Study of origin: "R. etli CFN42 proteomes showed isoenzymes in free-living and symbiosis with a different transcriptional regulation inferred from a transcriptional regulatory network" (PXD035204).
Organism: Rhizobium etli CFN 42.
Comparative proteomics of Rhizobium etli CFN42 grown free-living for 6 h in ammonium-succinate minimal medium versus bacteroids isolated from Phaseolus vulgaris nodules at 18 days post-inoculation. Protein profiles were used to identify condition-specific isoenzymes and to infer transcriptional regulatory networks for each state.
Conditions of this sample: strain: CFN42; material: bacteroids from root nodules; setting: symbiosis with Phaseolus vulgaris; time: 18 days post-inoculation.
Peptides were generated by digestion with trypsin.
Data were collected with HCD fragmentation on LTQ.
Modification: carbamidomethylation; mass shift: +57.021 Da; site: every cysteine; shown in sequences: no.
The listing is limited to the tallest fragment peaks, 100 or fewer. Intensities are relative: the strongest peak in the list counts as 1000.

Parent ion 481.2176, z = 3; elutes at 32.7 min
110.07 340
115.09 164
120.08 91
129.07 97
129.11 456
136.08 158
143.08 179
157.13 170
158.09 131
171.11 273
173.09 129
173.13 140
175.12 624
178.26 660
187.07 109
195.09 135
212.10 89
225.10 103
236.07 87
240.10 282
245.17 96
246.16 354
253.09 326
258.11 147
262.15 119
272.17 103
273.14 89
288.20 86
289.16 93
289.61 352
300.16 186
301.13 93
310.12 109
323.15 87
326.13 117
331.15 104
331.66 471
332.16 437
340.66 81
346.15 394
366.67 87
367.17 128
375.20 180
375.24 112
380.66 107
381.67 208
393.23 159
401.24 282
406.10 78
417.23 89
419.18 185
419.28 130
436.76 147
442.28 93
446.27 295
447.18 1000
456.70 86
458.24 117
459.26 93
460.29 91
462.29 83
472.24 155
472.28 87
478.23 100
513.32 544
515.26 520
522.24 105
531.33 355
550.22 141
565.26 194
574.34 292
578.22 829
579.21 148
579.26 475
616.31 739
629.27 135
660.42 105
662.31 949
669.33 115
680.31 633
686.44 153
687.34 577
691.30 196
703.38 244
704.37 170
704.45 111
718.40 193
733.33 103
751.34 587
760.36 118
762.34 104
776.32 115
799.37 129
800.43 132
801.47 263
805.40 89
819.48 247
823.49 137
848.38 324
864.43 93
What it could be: {"DHGHMLATGM(+15.99)EAR": "very strong, 99%"}
Calculated monoisotopic mass: 1440.6238 Da
Intensity explained: 44%
Protein: Pyruvate dehydrogenase E1 component subunit alpha (pdhA1, Q2K8W7)
Organism: Rhizobium etli
Measured neutral mass: 1440.631 Da
Order not fixed by the main ion series: D1-H2
Explained peaks:
m/z 175.12: y1 +R
m/z 246.16: y2 +A
m/z 375.20: y3 +E
m/z 522.24: y4 +M(+15.99)
m/z 579.26: y5 +G
m/z 680.31: y6 +T
m/z 340.66: y6^2
m/z 751.34: y7 +A
m/z 864.43: y8 +L
m/z 253.09: b2 +DH
m/z 310.12: b3 +G
m/z 447.18: b4 +H
m/z 578.22: b5 +M
m/z 289.61: b5^2
m/z 691.30: b6 +L
m/z 346.15: b6^2
m/z 762.34: b7 +A
m/z 381.67: b7^2
m/z 158.09: y1-NH3
m/z 458.24: y4-CH4SO
m/z 515.26: y5-CH4SO
m/z 616.31: y6-CH4SO
m/z 687.34: y7-CH4SO
m/z 733.33: y7-H2O
m/z 367.17: y7-H2O^2
m/z 800.43: y8-CH4SO
m/z 225.10: a2
m/z 419.18: a4
m/z 550.22: a5
m/z 326.13: GHM internal
m/z 110.07: imm(H)